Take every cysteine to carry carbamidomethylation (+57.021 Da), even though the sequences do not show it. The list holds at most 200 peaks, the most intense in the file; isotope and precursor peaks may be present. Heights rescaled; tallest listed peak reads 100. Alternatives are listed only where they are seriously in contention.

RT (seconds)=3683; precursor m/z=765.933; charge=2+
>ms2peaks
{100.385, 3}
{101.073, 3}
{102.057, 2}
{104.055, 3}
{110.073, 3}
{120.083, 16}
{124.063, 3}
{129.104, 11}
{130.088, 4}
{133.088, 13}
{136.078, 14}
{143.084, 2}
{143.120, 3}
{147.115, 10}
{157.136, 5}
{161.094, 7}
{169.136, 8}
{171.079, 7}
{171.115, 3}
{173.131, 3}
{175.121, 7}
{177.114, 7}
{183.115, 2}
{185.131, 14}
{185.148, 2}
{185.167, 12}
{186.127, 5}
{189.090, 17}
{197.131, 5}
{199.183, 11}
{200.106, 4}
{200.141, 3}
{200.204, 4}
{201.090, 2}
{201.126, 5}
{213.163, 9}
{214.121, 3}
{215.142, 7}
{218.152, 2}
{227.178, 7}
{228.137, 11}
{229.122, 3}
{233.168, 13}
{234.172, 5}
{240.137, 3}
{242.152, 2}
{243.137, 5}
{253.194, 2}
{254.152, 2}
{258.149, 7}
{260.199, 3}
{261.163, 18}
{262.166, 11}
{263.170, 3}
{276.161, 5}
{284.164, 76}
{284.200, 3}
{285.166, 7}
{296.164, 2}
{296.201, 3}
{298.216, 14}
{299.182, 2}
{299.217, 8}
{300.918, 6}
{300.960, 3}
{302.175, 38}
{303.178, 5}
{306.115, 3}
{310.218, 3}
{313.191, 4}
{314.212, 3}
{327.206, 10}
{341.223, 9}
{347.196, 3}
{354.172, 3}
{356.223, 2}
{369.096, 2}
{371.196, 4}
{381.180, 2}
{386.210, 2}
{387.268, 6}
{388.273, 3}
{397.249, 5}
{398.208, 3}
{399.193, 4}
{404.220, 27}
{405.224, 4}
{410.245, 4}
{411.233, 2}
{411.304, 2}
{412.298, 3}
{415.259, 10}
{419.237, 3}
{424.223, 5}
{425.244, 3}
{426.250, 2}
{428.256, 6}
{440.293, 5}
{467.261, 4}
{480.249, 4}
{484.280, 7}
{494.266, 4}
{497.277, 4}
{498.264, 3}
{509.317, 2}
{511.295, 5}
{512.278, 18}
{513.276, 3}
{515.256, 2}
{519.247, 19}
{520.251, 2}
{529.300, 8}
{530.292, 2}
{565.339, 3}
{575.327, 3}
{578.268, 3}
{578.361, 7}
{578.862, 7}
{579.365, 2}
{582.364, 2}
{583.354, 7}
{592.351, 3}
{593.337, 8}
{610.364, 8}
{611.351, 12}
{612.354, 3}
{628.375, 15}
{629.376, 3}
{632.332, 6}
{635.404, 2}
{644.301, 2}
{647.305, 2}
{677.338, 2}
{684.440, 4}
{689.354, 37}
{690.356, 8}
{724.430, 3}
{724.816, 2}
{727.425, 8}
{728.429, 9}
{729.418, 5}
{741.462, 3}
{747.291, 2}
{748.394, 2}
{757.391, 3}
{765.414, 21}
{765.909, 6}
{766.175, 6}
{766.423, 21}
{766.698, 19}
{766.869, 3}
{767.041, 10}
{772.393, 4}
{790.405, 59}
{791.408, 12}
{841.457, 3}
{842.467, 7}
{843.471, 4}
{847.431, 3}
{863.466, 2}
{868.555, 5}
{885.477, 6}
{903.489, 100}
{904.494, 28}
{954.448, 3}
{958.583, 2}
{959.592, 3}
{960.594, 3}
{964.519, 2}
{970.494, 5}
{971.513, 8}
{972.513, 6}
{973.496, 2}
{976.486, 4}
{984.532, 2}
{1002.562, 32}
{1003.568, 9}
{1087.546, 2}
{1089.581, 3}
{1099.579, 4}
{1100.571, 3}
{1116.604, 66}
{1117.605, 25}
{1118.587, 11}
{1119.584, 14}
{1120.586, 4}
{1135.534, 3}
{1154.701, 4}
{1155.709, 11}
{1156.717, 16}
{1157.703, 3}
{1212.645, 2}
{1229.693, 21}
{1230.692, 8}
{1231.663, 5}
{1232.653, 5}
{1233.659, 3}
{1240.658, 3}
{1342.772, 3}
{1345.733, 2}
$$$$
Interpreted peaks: 903.489 (y9) | 284.164 (b3-H2O) | 1116.604 (y11) | 790.405 (y8) | 302.175 (b3) | 689.354 (y7) | 1002.562 (y10) | 904.494 (y9 13C) | 404.220 (y4) | 1117.605 (y11 13C) | 1229.693 (y12) | 519.247 (y5) | 512.278 (b5-NH3) | 189.090 (b2) | 628.375 (b6) | 791.408 (y8 13C) | 611.351 (b6-NH3) | 185.167 (internal-VL-CO) | 228.137 (internal-LN) | 129.104 (y1-H2O) | 199.183 (internal-LL-CO) | 415.259 (b4) | 327.206 (internal-LNV) | 147.115 (y1) | 1003.568 (y10 13C) | 341.223 (internal-LLN) | 213.163 (internal-VL) | 610.364 (b6-H2O) | 1230.692 (y12 13C) | 690.356 (y7 13C) | 529.300 (b5) | 285.166 (b3-H2O 13C) | 258.149 (y2-H2O) | 227.178 (internal-LL) | 171.079 (b2-H2O) | 161.094 (a2) | 215.142 (internal-LT) | 632.332 (y6) | 387.268 (a4) | 885.477 (y9-H2O) | 428.256 (internal-SLLN) | 197.131 (internal-LT-H2O) | 276.161 (y2) | 440.293 (internal-LLNV) | 186.127 (internal-NV-CO) | 201.126 (internal-SL) | 397.249 (b4-H2O) | 303.178 (b3 13C) | 511.295 (b5-H2O) | 1099.579 (y11-NH3) | 130.088 (y1-NH3) | 405.224 (y4 13C) | 772.393 (y8-H2O) | 229.122 (internal-ID) | 143.120 (internal-GI-CO) | 171.115 (internal-GI) | 1342.772 (y13) | 214.121 (internal-NV) | 173.131 (internal-SL-CO) | 513.276 (b5-NH3 13C) | 741.462 (b7) | 296.201 (internal-SLL-H2O) | 612.354 (b6-NH3 13C) | 314.212 (internal-SLL) | 629.376 (b6 13C) | 347.196 (y3) | 200.141 (internal-LN-CO) | 388.273 (a4 13C) | 724.430 (b7-NH3) | 102.057 (E immonium) | 201.090 (internal-AE) | 520.251 (y5 13C) | 183.115 (internal-SL-H2O) | 386.210 (y4-H2O)
Interpretation: TSLLNVLTGIDGAEK
Assignment confidence: almost certain, 99%
Alternative assignments: none in contention
Calculated mass: 1529.8301 Da
Intensity explained: 59%
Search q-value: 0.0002
Measured neutral mass: 1529.851 Da
Residues whose order the peaks leave open: T1-S2

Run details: Sample conditions: material: bacterial cells; medium: meat simulation medium; time: exponential growth phase. Proteins were subjected to digestion with trypsin. Instrument and fragmentation method: Q Exactive HF-X, HCD.